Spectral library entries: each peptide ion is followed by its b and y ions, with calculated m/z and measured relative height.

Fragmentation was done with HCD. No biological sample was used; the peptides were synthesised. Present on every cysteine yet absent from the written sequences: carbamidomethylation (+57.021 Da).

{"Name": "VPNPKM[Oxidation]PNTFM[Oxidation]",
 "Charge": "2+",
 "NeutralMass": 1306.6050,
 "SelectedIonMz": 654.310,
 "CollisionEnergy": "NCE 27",
 "mz": [166.0532, 197.1284, 311.1714, 313.1216, 414.1693, 447.7287, 498.2526, 499.2277, 536.3191, 556.2492, 571.7868, 604.7756, 625.2650, 683.3545, 772.3004, 894.4502, 900.3954, 995.4979, 997.4482, 1111.4911, 1142.5663, 1208.5438],
 "intensity": [69, 16, 22, 40, 9, 2, 10, 12, 6, 13, 28, 100, 36, 16, 6, 13, 5, 21, 58, 23, 21, 3],
 "ann": ["y1", "b2", "b3", "y2", "y3", "b8^2", "b9^2", "y8^2", "b5", "y9^2", "b10^2", "y10^2", "y5", "b6", "y6", "b8", "y7", "b9", "y8", "y9", "b10", "y10"]}

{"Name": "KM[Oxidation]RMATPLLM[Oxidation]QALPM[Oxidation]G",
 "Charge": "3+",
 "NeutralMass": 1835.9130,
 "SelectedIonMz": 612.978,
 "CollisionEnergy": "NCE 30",
 "mz": [223.0747, 276.1376, 320.1275, 433.2115, 473.2541, 529.7961, 603.3138, 634.3163, 667.3431, 702.8616, 735.3640, 759.4037, 1058.5850],
 "intensity": [15, 2, 100, 4, 5, 7, 11, 2, 16, 35, 3, 22, 5],
 "ann": ["y2", "b2", "y3", "y4", "b8^2", "b9^2", "b10^2", "b5", "b11^2", "b12^2", "b6", "b13^2", "b9"]}

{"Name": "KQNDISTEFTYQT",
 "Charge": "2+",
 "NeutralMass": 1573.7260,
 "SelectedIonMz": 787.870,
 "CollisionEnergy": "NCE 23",
 "mz": [120.0655, 248.1241, 257.1608, 371.2037, 411.1874, 458.7222, 486.2307, 512.2351, 532.2563, 582.7802, 599.3148, 659.3035, 664.3119, 686.3468, 728.3412, 889.3938, 916.4371, 976.4258, 1063.5055, 1089.5099, 1164.5531, 1327.6165],
 "intensity": [4, 100, 3, 5, 34, 4, 13, 17, 9, 36, 68, 19, 18, 19, 36, 4, 44, 9, 52, 1, 67, 30],
 "ann": ["y1", "y2", "b2", "b3", "y3", "b8^2", "b4", "y4", "b9^2", "b10^2", "b5", "y5", "b11^2", "b6", "b12^2", "y7", "b8", "y8", "b9", "y9", "b10", "b11"]}

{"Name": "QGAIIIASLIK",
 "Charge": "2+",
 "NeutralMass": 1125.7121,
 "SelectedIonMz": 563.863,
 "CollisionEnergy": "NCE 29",
 "mz": [147.1128, 186.0873, 257.1244, 260.1969, 370.2085, 460.3130, 531.3501, 644.4341, 757.5182, 870.6023, 941.6394, 998.6608],
 "intensity": [34, 22, 52, 22, 17, 17, 62, 100, 93, 22, 18, 9],
 "ann": ["y1", "b2", "b3", "y2", "b4", "y4", "y5", "y6", "y7", "y8", "y9", "y10"]}

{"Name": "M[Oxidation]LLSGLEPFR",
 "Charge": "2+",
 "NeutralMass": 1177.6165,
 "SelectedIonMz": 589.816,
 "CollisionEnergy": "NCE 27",
 "mz": [175.1190, 261.1267, 374.2108, 419.2401, 461.2428, 548.2827, 661.3668, 718.3882, 805.4203, 918.5043, 1031.5884],
 "intensity": [5, 44, 52, 20, 6, 14, 7, 31, 100, 88, 22],
 "ann": ["y1", "b2", "b3", "y3", "b4", "y4", "y5", "y6", "y7", "y8", "y9"]}

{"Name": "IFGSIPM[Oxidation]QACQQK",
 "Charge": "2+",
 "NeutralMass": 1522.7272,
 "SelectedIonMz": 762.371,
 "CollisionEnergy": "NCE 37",
 "mz": [147.1128, 261.1598, 275.1714, 318.1812, 403.2299, 405.2133, 455.1995, 503.7259, 518.2973, 560.2679, 563.2606, 634.2977, 762.3563, 909.3917, 1006.4445, 1119.5286, 1206.5605, 1263.5820],
 "intensity": [9, 100, 12, 38, 10, 29, 2, 39, 1, 2, 48, 37, 29, 11, 71, 3, 1, 3],
 "ann": ["y1", "b2", "y2", "b3", "y3", "b4", "y7^2", "y8^2", "b5", "y9^2", "y4", "y5", "y6", "y7", "y8", "y9", "y10", "y11"]}

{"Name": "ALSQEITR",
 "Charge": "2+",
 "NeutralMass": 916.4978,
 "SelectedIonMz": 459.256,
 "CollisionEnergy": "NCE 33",
 "mz": [175.1190, 185.1284, 272.1605, 276.1666, 323.6796, 367.1956, 389.2507, 400.2191, 423.7376, 518.2933, 529.2617, 646.3519, 733.3839, 846.4680],
 "intensity": [9, 23, 3, 9, 2, 2, 16, 1, 1, 34, 1, 17, 100, 2],
 "ann": ["y1", "b2", "b3", "y2", "y5^2", "y6^2", "y3", "b4", "y7^2", "y4", "b5", "y5", "y6", "y7"]}

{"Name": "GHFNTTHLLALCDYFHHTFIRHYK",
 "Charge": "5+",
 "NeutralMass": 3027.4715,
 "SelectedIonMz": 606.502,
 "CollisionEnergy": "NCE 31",
 "mz": [147.1128, 195.0876, 310.1761, 342.1561, 398.1803, 413.5562, 447.2350, 454.7223, 456.1990, 462.5790, 482.7718, 494.2383, 511.2643, 516.9335, 546.7829, 551.3013, 555.2758, 557.2466, 608.6193, 619.8307, 646.3140, 658.2944, 669.9930, 693.3649, 707.6877, 716.4202, 740.8537, 745.3824, 774.8966, 795.3533, 832.4100, 863.4886, 912.4254, 964.5363, 968.9674, 1004.4860, 1061.0280, 1101.5952],
 "intensity": [19, 100, 11, 17, 69, 12, 8, 52, 4, 6, 11, 5, 34, 26, 59, 37, 6, 6, 11, 42, 16, 18, 14, 30, 9, 11, 18, 7, 22, 11, 36, 8, 45, 12, 24, 18, 6, 7],
 "ann": ["y1", "b2", "y2", "b3", "b7^2", "y9^3", "y3", "b8^2", "b4", "y10^3", "y7^2", "b13^3", "b9^2", "y11^3", "b10^2", "y8^2", "y12^3", "b5", "y13^3", "y9^2", "y14^3", "b6", "y15^3", "y10^2", "y16^3", "y5", "b13^2", "y17^3", "y11^2", "b7", "y12^2", "y6", "y13^2", "y7", "y14^2", "y15^2", "y16^2", "y8"]}

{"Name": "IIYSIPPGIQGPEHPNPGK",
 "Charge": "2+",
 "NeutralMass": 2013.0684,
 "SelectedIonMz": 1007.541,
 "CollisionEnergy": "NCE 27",
 "mz": [227.1754, 301.1870, 390.2387, 477.2708, 512.2827, 590.3548, 712.8677, 769.4097, 894.4574, 932.4584, 1230.6226, 1327.6753, 1424.7281],
 "intensity": [14, 6, 4, 21, 5, 4, 100, 5, 3, 3, 4, 12, 93],
 "ann": ["b2", "y3", "b3", "b4", "y5", "b5", "y14^2", "y15^2", "y17^2", "y9", "y12", "y13", "y14"]}

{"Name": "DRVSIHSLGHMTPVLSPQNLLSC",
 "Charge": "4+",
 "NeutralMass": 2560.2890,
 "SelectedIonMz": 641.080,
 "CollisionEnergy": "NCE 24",
 "mz": [179.0485, 266.0805, 379.1646, 492.2487, 510.9330, 548.6277, 577.6384, 617.3115, 652.6755, 667.8353, 690.6898, 728.3845, 765.8959, 766.0792, 795.0899, 795.4108, 822.4379, 831.4029, 865.9540, 978.5096, 1035.5311, 1092.0731],
 "intensity": [98, 100, 10, 3, 5, 7, 17, 8, 13, 20, 61, 98, 29, 7, 14, 13, 33, 8, 54, 10, 10, 8],
 "ann": ["y1", "y2", "y3", "y4", "b14^3", "b15^3", "b16^3", "b11^2", "b18^3", "b12^2", "b19^3", "b20^3", "b14^2", "b21^3", "b22^3", "b7", "b15^2", "y7", "b16^2", "b18^2", "b19^2", "b20^2"]}

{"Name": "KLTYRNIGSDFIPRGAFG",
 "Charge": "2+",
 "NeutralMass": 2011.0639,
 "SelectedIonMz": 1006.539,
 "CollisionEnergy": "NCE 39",
 "mz": [223.1077, 242.1863, 343.2340, 506.2973, 507.2674, 574.8066, 604.3202, 648.3408, 662.3984, 717.4042, 753.8942, 776.4413, 835.4259, 864.4727, 946.5469, 979.4996, 1066.5316, 1123.5531, 1148.6058, 1236.6372, 1295.6743, 1350.6801, 1408.7583],
 "intensity": [19, 12, 7, 3, 5, 20, 58, 6, 14, 13, 2, 10, 3, 100, 5, 6, 8, 28, 76, 11, 14, 13, 5],
 "ann": ["y2", "b2", "b3", "b4", "y5", "b10^2", "y6", "b11^2", "b5", "y7", "y14^2", "b6", "y15^2", "y8", "b8", "y9", "y10", "y11", "b10", "y12", "b11", "y13", "b12"]}

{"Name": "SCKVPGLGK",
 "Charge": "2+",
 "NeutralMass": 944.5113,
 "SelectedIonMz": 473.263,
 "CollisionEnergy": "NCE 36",
 "mz": [147.1128, 204.1343, 248.0699, 317.2183, 349.7316, 374.2398, 376.1649, 429.7469, 471.2926, 475.2333, 570.3610, 572.2861, 629.3076, 698.4559, 742.3916, 799.4131],
 "intensity": [12, 26, 25, 8, 1, 11, 7, 8, 100, 21, 26, 1, 2, 15, 1, 1],
 "ann": ["y1", "y2", "b2", "y3", "y7^2", "y4", "b3", "y8^2", "y5", "b4", "y6", "b5", "b6", "y7", "b7", "b8"]}

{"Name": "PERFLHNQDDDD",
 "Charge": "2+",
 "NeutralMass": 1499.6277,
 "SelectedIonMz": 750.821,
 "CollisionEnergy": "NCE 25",
 "mz": [511.7620, 569.2755, 626.7889, 643.3562, 684.3024, 721.2271, 780.4152, 858.2860, 894.4581, 1022.5167],
 "intensity": [32, 38, 60, 27, 100, 22, 43, 27, 17, 12],
 "ann": ["b8^2", "b9^2", "b10^2", "b5", "b11^2", "y6", "b6", "y7", "b7", "b8"]}

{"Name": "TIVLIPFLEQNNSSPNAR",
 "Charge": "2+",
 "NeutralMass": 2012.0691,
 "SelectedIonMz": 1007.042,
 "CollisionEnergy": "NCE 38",
 "mz": [175.1190, 215.1390, 314.2074, 427.2915, 457.2518, 987.4603, 1116.5028, 1473.7081],
 "intensity": [23, 73, 100, 27, 13, 9, 9, 66],
 "ann": ["y1", "b2", "b3", "b4", "y4", "y9", "y10", "y13"]}